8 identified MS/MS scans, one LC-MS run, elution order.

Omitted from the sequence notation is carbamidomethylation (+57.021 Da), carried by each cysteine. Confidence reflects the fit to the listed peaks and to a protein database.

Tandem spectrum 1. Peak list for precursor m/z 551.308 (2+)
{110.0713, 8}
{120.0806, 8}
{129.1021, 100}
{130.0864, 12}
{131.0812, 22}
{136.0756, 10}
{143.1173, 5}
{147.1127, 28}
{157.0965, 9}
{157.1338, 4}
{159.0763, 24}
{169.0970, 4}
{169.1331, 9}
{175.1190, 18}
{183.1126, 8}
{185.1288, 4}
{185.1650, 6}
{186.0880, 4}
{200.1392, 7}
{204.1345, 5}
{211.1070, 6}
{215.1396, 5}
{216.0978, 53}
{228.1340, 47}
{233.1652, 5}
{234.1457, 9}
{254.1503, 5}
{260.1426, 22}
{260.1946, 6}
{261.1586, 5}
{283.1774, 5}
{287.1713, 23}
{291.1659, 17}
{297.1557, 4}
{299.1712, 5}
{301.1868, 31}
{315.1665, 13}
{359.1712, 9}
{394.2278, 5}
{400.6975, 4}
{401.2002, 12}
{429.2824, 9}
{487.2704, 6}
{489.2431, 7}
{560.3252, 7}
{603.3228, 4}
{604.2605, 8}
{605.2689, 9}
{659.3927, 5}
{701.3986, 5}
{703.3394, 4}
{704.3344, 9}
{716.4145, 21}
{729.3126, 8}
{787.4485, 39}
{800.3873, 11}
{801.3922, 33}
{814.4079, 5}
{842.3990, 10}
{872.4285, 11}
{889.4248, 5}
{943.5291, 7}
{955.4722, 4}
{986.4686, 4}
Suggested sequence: SAGVAGVMKPGK
Confidence in the match: near certain
Modified residues: none
Calculated mass: 1100.6012 Da
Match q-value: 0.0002
Assignments:
y1	147.11
y2	204.13
y3	301.19
y4	429.28
y5	560.33
y6	659.39
y7	716.41
y8	787.45
y8++	394.23
b2	159.08
b3	216.10
b4	315.17
y1-H2O	129.10
y1-NH3	130.09
y3-H2O	283.18
b4-H2O	297.16
a2	131.08
a4	287.17
Probably mixed in: LNAPVDEQGR, 2+, precursor 549.78. Ions: y1 175.12, b2 228.13, b3 299.17, y4 489.24, y6 703.34, y7 800.39

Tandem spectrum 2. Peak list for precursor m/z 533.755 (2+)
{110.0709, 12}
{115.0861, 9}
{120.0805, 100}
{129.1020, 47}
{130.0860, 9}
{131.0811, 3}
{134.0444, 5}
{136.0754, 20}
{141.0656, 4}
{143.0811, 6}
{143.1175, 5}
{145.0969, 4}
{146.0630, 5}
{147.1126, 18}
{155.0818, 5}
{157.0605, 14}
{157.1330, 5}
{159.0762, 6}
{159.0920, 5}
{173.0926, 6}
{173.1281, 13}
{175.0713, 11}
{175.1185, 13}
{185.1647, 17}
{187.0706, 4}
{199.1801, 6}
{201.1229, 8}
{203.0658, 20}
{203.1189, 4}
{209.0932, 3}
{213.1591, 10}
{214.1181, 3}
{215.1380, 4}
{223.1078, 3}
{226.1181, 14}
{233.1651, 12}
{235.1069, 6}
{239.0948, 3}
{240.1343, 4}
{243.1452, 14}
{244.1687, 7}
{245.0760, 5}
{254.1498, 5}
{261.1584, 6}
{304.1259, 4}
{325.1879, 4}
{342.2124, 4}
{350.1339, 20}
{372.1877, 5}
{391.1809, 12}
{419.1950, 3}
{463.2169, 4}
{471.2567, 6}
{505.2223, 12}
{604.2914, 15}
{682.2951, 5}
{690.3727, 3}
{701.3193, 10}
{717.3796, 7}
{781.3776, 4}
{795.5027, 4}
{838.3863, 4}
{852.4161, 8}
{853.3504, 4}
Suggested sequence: SDFLVNKED
Confidence in the match: near certain
Modified residues: none
Calculated mass: 1065.4979 Da
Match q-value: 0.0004
Assignments:
y1	134.04
y3	391.18
y4	505.22
y5	604.29
y6	717.38
b2	203.07
b3	350.13
b4	463.22
y2-H2O	245.08
a2	175.07
int. VNK	342.21
int. NKE	372.19
int. VNKE	471.26
F immonium	120.08

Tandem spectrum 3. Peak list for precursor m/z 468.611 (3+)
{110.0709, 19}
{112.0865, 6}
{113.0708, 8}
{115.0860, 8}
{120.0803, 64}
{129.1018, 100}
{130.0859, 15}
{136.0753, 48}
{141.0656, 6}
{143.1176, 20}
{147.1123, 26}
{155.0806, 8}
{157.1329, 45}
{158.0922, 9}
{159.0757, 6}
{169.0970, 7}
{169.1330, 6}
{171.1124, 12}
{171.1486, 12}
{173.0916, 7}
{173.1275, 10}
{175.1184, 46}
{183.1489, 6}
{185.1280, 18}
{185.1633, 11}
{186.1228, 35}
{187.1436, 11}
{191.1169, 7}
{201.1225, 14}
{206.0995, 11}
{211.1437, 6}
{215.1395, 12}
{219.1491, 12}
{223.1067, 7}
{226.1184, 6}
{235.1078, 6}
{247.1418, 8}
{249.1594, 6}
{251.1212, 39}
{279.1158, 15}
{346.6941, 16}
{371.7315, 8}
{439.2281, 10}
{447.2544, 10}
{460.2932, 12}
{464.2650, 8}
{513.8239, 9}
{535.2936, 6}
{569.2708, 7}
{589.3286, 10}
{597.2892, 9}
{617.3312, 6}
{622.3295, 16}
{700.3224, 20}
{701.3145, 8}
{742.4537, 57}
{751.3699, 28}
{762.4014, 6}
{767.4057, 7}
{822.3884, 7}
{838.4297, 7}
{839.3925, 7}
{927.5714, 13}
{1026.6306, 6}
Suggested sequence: MFVVGKPTIAGKR
Confidence in the match: very likely
Modified residues: none
Calculated mass: 1402.8119 Da
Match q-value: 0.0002
Assignments:
y1	175.12
y7	742.45
y7++	371.73
y9	927.57
y10	1026.63
y10++	513.82
b2	279.12
y1-NH3	158.09
a2	251.12
R-NH3 immonium	112.09
F immonium	120.08

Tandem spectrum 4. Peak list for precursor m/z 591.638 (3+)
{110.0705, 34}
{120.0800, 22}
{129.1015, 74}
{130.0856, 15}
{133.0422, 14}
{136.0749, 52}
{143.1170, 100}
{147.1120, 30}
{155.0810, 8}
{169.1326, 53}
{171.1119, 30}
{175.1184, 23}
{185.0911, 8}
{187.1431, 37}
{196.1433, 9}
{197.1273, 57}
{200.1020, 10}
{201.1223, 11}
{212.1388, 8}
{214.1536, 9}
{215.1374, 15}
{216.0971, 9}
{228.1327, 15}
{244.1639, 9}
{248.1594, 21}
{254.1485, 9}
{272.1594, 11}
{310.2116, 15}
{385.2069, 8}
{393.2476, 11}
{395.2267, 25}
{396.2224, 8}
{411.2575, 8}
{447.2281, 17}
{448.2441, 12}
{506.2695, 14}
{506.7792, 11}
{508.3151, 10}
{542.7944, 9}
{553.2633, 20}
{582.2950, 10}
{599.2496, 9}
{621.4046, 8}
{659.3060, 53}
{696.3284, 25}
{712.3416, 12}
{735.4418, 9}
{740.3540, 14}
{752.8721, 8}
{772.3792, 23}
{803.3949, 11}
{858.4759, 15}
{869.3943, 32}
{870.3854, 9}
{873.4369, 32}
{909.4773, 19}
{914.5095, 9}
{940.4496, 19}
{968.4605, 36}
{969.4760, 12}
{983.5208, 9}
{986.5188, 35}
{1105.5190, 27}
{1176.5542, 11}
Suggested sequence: YKQGVGTGSCNLIFTK
Confidence in the match: very likely
Modified residues: only the fixed ones
Calculated mass: 1771.8927 Da
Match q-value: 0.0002
Assignments:
y1	147.11
y2	248.16
y3	395.23
y4	508.32
y5	621.40
y6	735.44
y7++	448.24
y1-H2O	129.10
y1-NH3	130.09
F immonium	120.08
C(cam) immonium	133.04
Y immonium	136.07

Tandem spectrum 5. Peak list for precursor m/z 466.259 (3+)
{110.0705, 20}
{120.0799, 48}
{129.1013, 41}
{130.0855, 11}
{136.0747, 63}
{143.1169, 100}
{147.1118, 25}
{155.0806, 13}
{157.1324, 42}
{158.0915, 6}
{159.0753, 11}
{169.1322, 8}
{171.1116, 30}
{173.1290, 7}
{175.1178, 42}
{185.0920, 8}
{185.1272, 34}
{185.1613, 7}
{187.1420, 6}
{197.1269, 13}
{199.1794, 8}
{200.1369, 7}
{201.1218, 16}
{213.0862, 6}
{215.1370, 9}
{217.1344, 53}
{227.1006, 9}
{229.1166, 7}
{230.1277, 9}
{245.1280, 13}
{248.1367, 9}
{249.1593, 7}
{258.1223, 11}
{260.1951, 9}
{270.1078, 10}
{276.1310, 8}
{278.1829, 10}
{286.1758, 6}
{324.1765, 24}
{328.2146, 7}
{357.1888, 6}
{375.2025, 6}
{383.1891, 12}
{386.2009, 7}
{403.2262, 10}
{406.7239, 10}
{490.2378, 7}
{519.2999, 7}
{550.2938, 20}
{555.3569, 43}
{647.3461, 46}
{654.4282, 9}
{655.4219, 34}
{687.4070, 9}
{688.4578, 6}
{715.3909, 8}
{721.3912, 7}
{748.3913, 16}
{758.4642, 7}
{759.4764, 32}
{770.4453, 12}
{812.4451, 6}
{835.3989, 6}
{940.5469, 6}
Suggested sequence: MLDPGIDPAALKR
Confidence in the match: near certain
Modified residues: none
Calculated mass: 1395.7544 Da
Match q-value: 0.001
Assignments:
y1	175.12
y6	655.42
y6++	328.21
y7	770.45
y9	940.55
y10++	519.30
b2	245.13
y1-NH3	158.09
y3-NH3++	200.14
a2	217.13

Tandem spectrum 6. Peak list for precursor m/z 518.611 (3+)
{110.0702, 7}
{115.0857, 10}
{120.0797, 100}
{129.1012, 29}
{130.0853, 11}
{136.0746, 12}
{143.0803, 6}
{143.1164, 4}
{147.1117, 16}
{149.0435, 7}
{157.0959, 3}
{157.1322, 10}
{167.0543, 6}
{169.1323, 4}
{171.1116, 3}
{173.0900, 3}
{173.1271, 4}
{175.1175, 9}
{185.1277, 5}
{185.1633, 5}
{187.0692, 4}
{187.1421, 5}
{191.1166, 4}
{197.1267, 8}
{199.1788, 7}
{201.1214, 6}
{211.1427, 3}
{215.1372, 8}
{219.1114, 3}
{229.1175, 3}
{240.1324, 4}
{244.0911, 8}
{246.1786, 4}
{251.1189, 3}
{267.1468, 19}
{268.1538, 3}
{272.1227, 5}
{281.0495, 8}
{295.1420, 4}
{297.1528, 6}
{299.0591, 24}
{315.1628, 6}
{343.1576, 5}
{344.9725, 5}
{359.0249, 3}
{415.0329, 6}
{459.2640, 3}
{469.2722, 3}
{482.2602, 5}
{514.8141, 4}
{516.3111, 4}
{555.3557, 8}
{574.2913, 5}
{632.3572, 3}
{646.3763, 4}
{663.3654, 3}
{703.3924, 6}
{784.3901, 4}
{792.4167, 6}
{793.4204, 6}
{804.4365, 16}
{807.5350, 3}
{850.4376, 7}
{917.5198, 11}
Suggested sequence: FFADGVITAEKLDK
Confidence in the match: very likely
Modified residues: none
Calculated mass: 1552.8137 Da
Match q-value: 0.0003
Assignments:
y1	147.11
y5	632.36
y6	703.39
y7	804.44
y8	917.52
y8++	459.26
b2	295.14
y1-H2O	129.10
y1-NH3	130.09
a2	267.15
int. ADG	244.09
int. DGV	272.12
int. ADGV	343.16
F immonium	120.08

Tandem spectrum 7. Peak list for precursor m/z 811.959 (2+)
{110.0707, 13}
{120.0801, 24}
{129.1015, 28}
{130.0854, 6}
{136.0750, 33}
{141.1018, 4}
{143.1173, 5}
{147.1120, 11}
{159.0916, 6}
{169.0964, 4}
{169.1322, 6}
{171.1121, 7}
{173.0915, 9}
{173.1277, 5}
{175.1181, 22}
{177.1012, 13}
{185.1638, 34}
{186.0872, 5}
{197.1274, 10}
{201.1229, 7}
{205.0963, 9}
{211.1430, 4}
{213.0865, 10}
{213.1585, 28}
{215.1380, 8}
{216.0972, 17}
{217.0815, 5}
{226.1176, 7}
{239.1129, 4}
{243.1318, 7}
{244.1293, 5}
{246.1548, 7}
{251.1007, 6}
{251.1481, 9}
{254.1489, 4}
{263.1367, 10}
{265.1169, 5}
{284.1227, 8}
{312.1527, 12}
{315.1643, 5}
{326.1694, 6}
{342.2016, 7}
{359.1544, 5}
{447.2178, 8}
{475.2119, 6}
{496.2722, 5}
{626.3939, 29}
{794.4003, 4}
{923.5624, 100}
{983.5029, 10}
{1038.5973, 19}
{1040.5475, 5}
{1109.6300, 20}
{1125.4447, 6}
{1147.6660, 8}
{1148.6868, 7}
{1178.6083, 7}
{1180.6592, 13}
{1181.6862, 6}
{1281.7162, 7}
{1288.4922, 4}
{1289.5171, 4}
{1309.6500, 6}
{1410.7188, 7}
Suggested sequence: VLETAADPTVPLLQR
Confidence in the match: near certain
Modified residues: none
Calculated mass: 1621.9039 Da
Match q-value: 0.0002
Assignments:
y1	175.12
y5	626.39
y8	923.56
y9	1038.60
y10	1109.63
y11	1180.66
y12	1281.72
b2	213.16
b3	342.20
b5-H2O	496.27
a2	185.16
int. TAA-H2O	226.12
int. TAA	244.13
int. ADP	284.12
int. TAAD	359.15

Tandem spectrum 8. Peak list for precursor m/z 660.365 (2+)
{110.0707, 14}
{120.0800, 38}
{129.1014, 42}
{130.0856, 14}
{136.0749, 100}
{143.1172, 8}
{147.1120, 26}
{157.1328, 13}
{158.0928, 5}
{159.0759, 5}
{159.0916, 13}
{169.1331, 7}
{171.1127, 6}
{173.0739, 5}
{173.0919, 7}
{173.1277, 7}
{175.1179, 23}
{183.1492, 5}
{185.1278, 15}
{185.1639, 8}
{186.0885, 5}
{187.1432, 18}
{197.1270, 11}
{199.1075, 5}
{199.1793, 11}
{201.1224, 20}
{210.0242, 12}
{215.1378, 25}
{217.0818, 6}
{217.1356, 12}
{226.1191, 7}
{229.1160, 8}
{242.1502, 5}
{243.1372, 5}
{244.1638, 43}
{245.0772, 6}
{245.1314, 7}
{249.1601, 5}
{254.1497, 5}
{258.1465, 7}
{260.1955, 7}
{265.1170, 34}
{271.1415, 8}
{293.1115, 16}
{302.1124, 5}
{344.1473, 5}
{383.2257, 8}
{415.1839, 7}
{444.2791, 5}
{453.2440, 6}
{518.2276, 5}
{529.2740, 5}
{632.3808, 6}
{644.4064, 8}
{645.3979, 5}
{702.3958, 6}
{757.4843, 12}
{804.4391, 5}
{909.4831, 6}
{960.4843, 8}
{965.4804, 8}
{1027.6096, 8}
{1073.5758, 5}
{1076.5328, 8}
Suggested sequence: YENGVLSISIPK
Confidence in the match: near certain
Modified residues: none
Calculated mass: 1318.7133 Da
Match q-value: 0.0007
Assignments:
y1	147.11
y2	244.16
y4	444.28
y7	757.48
y10	1027.61
b2	293.11
y1-H2O	129.10
y1-NH3	130.09
a2	265.12
Y immonium	136.07

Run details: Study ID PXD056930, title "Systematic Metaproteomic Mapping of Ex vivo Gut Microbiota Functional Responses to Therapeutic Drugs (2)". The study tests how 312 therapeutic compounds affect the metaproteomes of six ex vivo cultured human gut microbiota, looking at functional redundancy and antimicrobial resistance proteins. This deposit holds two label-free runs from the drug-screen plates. Conditions of this sample: organism: human gut metagenome; material: feces (ex vivo cultured gut microbiota). The peptides come from proteins digested with trypsin. Fragment spectra were generated by HCD and measured on Orbitrap Exploris 480.